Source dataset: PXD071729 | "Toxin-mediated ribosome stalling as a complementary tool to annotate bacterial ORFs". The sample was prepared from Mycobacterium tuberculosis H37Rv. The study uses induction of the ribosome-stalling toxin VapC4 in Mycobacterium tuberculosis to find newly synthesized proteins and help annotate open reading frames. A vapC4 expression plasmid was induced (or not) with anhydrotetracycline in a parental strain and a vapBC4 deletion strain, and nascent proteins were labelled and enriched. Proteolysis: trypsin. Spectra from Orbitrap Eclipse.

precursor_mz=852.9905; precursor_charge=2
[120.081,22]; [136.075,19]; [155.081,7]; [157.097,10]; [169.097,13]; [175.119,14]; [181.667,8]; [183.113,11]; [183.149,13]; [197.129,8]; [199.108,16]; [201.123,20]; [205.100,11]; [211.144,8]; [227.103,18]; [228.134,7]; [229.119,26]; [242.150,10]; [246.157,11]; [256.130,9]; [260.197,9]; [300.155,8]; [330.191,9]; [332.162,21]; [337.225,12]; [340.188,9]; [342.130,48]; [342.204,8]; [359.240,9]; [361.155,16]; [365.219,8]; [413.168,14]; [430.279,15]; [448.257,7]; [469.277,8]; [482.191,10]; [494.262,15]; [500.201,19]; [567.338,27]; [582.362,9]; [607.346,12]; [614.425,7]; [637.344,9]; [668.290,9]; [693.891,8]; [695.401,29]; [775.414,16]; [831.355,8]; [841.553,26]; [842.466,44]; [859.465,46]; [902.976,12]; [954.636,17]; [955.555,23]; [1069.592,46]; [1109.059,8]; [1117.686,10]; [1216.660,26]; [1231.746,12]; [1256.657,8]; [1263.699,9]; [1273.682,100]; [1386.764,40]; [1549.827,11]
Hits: {"TMQLNYLGAVQLILK": "90%"}
Monoisotopic mass: 1703.9644 Da
Mass error: +1.2 ppm
Explained intensity: 11%
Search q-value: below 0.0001
Measured neutral mass: 1703.966 Da
Stretches of unproven order: T1-Q3, N5-Y6, G8-V10, Q11-I13, L14-K15
Interpreted peaks: {"136.08": "imm Y", "205.10": "a_2", "260.20": "y_2", "361.16": "b_3", "614.43": "y_5", "841.55": "y_8", "954.64": "y_9", "1231.75": "y_11"}
Probable second peptide in the scan: LDLPEDASPAYLGFNLFQHAIAR/3 at m/z 853.44, with y_1 175.12, b_2 229.12, y_2 246.16, b_3 342.20, y_3 359.24, y_4 430.28, y_5 567.34, y_6 695.40, y_7 842.47, y_8 955.56, y_9 1069.59, y_10 1216.66, y_11 1273.68, y_12 1386.76, y_13 1549.83